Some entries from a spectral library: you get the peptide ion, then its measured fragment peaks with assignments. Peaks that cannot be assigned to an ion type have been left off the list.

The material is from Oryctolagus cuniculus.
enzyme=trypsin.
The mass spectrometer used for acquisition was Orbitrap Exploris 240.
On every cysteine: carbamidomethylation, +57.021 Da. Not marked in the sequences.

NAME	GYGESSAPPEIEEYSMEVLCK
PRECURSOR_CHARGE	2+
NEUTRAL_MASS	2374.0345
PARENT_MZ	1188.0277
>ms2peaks
(129.10 217) y1-18
(136.08 536) Y immonium
(147.11 240) y1
(187.07 326) internal-GE
(193.10 185) a2
(221.09 243) b2
(274.11 157) internal-GES
(278.12 163) b3
(307.14 545) y2
(324.15 241) internal-PPE
(420.23 302) y3
(437.24 296) internal-PPEI
(519.30 180) y4
(566.29 261) internal-PPEIE
(634.25 304) b7-18
(862.40 980) y14^2
(866.41 244) y7
(1029.48 224) y8
(1158.51 176) y9
(1287.56 217) y10
(1400.63 163) y11
(1626.74 276) y13
(1723.80 999) y14
Chance of being right: 0.99

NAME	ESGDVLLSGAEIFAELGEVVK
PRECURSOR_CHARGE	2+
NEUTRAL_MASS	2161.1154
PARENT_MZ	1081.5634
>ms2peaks
(120.08 335) F immonium
(213.16 208) internal-VL
(246.18 193) y2
(260.09 286) internal-SGD
(272.12 176) internal-GDV
(359.16 313) internal-SGDV
(371.12 806) b4-18
(389.13 453) b4
(460.21 238) a5
(470.19 525) b5-18
(488.19 370) b5
(531.32 490) y5
(583.27 322) b6-18
(601.29 310) b6
(644.39 446) y6
(773.44 271) y7
(844.48 277) y8
(991.55 425) y9
(1233.67 213) y11
(1361.74 530) y13
(1362.74 572) y13+i
(1448.77 788) y14
(1449.77 999) y14+i
(1561.85 451) y15
Chance of being right: 0.99

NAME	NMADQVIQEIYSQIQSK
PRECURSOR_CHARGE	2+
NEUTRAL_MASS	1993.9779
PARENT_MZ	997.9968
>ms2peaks
(129.10 448) y1-18
(136.08 490) Y immonium
(147.11 370) y1
(200.14 253) internal-QV-28
(216.10 225) internal-SQ
(218.10 567) a2
(228.14 338) internal-QV
(234.15 322) y2
(242.15 231) internal-IQ
(244.09 317) internal-DQ
(246.09 999) b2
(315.13 339) internal-ADQ
(317.13 453) b3
(329.18 212) internal-SQI
(344.19 252) y3-18
(345.18 265) y3-17
(362.20 412) y3
(432.16 297) b4
(475.29 412) y4
(492.24 301) internal-IYSQ
(560.22 358) b5
(642.26 253) b6-17
(659.28 331) b6
(690.38 601) y6
(853.45 792) y7
(966.52 352) y8
(1095.58 382) y9
(1206.60 340) y10-17
(1223.63 617) y10
(1336.71 860) y11
Chance of being right: 0.99

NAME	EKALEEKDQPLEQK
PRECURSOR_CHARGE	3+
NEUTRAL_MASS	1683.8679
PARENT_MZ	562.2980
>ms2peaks
(129.10 999) y1-18
(130.09 115) y1-17
(147.11 126) y1
(157.13 111) internal-AL-28
(183.15 32) internal-PL-28
(185.13 60) internal-AL
(211.15 30) internal-PL
(215.14 35) internal-LE-28
(240.13 298) b2-18
(243.14 33) internal-LE
(257.16 65) y2-18
(258.14 170) b2
(275.17 62) y2
(311.17 77) b3-18
(329.18 38) b3
(340.19 46) internal-PLE
(386.20 73) y3-18
(404.22 44) y3
(424.25 30) b4-18
(468.25 33) internal-QPLE
(613.31 42) y10-18^2
(614.35 220) y5
(714.37 46) y12^2
(725.39 63) y6-17
(840.41 31) y7-17
(857.44 62) y7
(985.52 34) y8
Chance of being right: 0.99